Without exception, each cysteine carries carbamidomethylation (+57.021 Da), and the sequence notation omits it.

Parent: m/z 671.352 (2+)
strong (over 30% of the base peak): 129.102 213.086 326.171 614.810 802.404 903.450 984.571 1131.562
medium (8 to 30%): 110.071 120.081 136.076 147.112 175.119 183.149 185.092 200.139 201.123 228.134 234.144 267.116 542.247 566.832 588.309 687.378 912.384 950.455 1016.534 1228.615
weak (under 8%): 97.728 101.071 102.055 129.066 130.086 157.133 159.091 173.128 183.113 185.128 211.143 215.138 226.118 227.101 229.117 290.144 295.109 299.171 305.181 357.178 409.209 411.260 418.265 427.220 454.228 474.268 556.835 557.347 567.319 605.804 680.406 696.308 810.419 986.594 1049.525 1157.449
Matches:
* IPDLTDVNAIDR [99%]
Modified residues: none
Calculated mass: 1340.6936 Da
Share of listed intensity explained: 42%
Peak assignments:
ion	m/z
y1+	175.119
a2+	183.149
b2+	211.143
y2+	290.144
internal NAI	299.171
b3+	326.171
internal PDLT	427.220
y4+	474.268
internal PDLTD	542.247
y5+	588.309
y11-H2O++	605.804
y11++	614.810
y6+	687.378
y7+	802.404
y8+	903.450
y9+	1016.534
y10+	1131.562
y11+	1228.615

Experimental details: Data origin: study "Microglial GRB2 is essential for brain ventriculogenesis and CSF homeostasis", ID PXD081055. Species of origin: Mus musculus. Conditions of this sample: material: whole brain; genotype: wild type (Grb2 fl/fl control). Cleaved with trypsin. Note that the data were acquired on Q Exactive Plus with HCD fragmentation.